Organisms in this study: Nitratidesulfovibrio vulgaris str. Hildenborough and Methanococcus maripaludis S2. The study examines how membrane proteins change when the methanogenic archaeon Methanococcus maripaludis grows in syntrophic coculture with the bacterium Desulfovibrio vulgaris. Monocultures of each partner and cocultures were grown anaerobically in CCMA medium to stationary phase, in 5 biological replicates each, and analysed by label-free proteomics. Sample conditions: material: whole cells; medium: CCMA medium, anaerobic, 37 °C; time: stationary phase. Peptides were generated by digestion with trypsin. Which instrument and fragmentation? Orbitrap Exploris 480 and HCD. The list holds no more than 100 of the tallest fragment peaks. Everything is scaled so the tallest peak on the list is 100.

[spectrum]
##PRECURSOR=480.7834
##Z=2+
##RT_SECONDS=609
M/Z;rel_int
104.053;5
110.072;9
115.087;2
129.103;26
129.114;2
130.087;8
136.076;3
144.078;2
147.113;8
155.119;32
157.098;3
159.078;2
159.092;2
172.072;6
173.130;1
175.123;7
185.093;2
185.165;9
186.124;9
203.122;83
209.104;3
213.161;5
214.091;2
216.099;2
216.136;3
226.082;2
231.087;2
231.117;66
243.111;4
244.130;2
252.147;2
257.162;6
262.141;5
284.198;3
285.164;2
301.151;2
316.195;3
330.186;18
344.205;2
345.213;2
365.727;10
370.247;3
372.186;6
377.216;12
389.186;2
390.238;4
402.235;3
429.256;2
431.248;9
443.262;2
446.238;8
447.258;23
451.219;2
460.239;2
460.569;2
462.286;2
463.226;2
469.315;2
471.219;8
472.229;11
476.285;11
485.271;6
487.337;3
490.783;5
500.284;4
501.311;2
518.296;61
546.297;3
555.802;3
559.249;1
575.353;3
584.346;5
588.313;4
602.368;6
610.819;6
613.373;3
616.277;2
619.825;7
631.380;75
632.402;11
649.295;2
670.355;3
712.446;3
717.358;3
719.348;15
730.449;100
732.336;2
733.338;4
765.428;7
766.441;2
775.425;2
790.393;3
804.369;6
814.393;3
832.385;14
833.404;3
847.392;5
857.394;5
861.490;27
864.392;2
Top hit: VMVIAGKDK
Match probability: 99%
Calculated monoisotopic mass: 959.5474 Da
Precursor error: +5.1 ppm
Bond coverage: 8 of 8
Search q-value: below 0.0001
Source protein: Large ribosomal subunit protein uL24 (rplX, Q72CG9)
Location: 12-20
Neutral mass: 959.552 Da
Residues the ladder does not order: none
Peak assignments: 730.449 = y7; 203.122 = a2; 631.380 = y6; 231.117 = b2; 518.296 = y5; 861.490 = y8; 129.103 = y1-18; 447.258 = y4; 330.186 = b3; 365.727 = y7(2+); 431.248 = y8(2+); 186.124 = internal GK; 185.165 = internal VI-28; 130.087 = y1-17; 147.113 = y1; 257.162 = internal AGK; 262.141 = y2; 104.053 = immonium M; 213.161 = internal VI; 390.238 = y3; 500.284 = y5-18; 316.195 = y6(2+); 370.247 = internal IAGK; 284.198 = internal VIA; 613.373 = y6-18; 301.151 = internal GKD; 244.130 = y2-18